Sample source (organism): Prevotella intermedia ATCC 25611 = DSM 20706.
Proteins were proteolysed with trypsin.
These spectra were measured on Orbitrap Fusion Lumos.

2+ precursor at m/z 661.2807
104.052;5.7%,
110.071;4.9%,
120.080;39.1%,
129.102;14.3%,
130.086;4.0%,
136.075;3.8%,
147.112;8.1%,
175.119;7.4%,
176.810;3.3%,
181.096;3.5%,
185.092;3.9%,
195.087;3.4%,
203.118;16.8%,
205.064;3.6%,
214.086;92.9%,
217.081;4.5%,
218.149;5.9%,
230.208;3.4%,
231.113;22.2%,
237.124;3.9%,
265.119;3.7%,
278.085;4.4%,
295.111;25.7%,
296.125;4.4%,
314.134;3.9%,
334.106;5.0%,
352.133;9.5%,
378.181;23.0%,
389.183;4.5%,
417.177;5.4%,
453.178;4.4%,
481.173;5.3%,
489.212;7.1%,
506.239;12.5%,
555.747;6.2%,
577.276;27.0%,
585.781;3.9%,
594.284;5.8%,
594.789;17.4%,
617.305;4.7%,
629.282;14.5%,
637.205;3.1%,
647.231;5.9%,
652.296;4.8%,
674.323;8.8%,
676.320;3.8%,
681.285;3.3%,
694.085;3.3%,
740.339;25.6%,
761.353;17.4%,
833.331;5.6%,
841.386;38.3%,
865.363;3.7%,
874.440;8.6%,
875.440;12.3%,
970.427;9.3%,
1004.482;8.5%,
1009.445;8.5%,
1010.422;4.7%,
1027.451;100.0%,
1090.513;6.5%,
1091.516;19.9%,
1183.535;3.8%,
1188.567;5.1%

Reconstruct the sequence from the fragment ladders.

With a charge of 2+, the precursor at m/z 661.2807 amounts to 1320.547 Da as a neutral molecule.

y ions read from the C-terminal end; the starting point is water plus a proton (19.018):
y1 147.112: +128.094 = K
y2 218.149: +71.037 = A
y3 378.181: +160.032 = C(+57.02)
y4 506.239: +128.058 = Q
y5 577.276: +71.037 = A
y6 740.339: +163.063 = Y
y7 841.386: +101.047 = T
y8 970.427: +129.041 = E
y9 1027.451: +57.024 = G
MH+ minus the last y ion: 294.10 = a gap consistent with F + M(+15.99), or M + Y

For the b series, read from the N-terminus and start from a proton (1.007):
b2 295.111: +294.104 = a gap consistent with F + M(+15.99), or M + Y
b3 352.133: +57.022 = G
b4 481.173: +129.040 = E

These steps get as far as [294.104]GETYAQC[Carbamidomethyl]AK, leaving the gaps open.

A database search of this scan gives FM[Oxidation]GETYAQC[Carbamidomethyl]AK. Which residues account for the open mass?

The gap of 294.104 is FM[Oxidation], calculated 294.104.
The peptide's calculated mass is 1320.548 Da.

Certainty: almost certain, 99%
Assignments:
M immonium: 104.05
F immonium: 120.08
y1-H2O: 129.10
y1-NH3: 130.09
Y immonium: 136.08
y1: 147.11
internal-M[Oxidation]G: 205.06
y2: 218.15
b2-CH4SO: 231.11
internal-TY-CO: 237.12
internal-TY: 265.12
b2: 295.11
internal-M[Oxidation]GE: 334.11
b3: 352.13
y3: 378.18
b4-CH4SO: 417.18
a4: 453.18
b4: 481.17
y4-NH3: 489.21
y4: 506.24
y5: 577.28
p-CH4SO++: 629.28
b6-CH4SO: 681.29
y6: 740.34
y7: 841.39
y8: 970.43
y9-H2O: 1009.45
y9-NH3: 1010.42
y9: 1027.45
Likely co-fragmented peptide: MPSELSGGEQQR (2+, m/z 659.81): y1 175.12, y6 674.32, y7 761.35, y8 874.44, y10 1090.51